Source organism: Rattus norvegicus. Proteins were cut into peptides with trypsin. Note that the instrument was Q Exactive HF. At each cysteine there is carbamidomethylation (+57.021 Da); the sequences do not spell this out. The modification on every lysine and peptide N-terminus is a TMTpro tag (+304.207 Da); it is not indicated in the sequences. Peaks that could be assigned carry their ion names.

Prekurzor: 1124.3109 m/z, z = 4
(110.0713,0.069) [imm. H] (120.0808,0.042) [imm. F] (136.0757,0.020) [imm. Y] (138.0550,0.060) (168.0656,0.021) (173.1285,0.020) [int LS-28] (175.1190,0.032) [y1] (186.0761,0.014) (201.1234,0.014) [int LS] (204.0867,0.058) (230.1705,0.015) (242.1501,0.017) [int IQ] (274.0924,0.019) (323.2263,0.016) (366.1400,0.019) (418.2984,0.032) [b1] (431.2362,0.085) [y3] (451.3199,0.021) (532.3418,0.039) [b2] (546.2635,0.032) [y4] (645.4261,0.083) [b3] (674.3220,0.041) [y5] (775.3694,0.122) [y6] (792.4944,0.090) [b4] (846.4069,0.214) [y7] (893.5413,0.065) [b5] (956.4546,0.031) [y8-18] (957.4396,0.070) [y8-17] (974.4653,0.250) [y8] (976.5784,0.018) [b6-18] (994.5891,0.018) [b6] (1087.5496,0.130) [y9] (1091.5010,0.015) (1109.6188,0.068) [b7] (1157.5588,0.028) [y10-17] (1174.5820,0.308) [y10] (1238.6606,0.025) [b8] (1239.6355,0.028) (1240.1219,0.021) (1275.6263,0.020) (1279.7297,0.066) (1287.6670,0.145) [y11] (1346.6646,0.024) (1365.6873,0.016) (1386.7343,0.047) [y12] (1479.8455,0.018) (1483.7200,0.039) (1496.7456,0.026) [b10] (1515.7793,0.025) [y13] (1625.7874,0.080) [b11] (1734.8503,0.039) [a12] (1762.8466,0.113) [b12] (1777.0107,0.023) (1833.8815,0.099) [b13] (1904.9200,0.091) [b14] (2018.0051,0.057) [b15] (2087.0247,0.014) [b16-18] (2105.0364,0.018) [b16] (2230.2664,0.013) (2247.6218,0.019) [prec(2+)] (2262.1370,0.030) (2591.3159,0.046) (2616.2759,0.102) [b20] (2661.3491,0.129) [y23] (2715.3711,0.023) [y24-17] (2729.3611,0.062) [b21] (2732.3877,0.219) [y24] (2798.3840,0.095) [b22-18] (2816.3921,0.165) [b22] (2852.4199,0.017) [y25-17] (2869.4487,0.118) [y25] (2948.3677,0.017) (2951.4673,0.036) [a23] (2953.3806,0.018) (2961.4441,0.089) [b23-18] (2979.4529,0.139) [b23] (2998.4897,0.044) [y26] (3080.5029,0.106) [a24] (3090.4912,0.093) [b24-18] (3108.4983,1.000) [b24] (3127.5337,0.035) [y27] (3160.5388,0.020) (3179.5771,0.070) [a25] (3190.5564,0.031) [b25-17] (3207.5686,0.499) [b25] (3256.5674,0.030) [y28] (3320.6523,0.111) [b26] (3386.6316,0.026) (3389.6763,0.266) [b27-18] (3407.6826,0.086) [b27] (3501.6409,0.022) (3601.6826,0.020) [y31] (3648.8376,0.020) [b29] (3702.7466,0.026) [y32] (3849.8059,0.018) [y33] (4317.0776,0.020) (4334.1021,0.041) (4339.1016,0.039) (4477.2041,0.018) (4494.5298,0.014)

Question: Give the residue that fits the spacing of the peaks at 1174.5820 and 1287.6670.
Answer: Measured gap 113.0850 versus residue mass 113.0841: a match to leucine or isoleucine (L/I).

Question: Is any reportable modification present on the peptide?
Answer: No, nothing to report.

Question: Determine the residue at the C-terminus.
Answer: R, that is, arginine.

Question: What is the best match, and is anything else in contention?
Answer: LNLFTTDEEEEHAALSRPEELSYEVISIQATQDQQR
Est. probability: 0.99

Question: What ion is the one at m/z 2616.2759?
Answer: m/z 2616.2759 corresponds to b20, i.e. the first 20 residues (LNLFTTDEEEEHAALSRPEE), charge 1+.

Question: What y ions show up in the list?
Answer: y1, y3, y4, y5, y6, y7, y8, y9, y10, y11, y12, y13, y23, y24, y25, y26, y27, y28, y31, y32 and y33.

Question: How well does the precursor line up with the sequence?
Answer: theoretical_mz=1124.3112; error=-0.3 ppm.

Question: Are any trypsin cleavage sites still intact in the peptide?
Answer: No missed cleavages.